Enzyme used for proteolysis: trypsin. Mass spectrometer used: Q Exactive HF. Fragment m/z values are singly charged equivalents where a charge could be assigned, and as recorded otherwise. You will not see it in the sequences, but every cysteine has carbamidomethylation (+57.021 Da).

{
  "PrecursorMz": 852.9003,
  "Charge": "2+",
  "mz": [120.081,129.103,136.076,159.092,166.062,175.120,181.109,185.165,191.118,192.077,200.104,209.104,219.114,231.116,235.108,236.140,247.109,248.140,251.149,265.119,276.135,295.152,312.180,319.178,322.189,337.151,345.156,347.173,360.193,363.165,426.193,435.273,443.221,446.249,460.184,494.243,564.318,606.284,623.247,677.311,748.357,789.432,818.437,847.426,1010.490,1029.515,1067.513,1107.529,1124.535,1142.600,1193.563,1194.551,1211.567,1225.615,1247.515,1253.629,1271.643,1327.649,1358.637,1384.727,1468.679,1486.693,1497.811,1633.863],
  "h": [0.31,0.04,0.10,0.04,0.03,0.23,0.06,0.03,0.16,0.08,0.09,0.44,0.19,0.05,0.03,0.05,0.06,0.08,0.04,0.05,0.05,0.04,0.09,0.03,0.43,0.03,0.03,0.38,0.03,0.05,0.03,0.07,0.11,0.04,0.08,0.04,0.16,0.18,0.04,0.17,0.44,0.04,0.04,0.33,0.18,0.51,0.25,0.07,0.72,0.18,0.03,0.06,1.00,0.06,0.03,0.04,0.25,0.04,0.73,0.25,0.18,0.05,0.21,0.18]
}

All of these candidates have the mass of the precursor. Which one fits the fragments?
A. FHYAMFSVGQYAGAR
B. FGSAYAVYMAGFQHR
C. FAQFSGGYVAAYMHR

Answer: C

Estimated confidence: secure
Ions assigned: 120.08 = F immonium, 136.08 = Y immonium, 175.12 = y1, 191.12 = a2, 200.10 = AQ internal, 219.11 = b2, 235.11 = FS internal, 248.14 = QF-CO internal, 276.14 = QF internal, 295.15 = y2-NH3, 312.18 = y2, 319.18 = a3, 345.16 = QFS-H2O internal, 347.17 = b3, 363.17 = QFS internal, 426.19 = y3-NH3, 443.22 = y3, 494.24 = b4, 606.28 = y4, 748.36 = y6, 847.43 = y7, 1010.49 = y8, 1067.51 = y9, 1124.54 = y10, 1193.56 = y11-H2O, 1194.55 = y11-NH3, 1211.57 = y11, 1358.64 = y12, 1468.68 = y13-H2O, 1486.69 = y13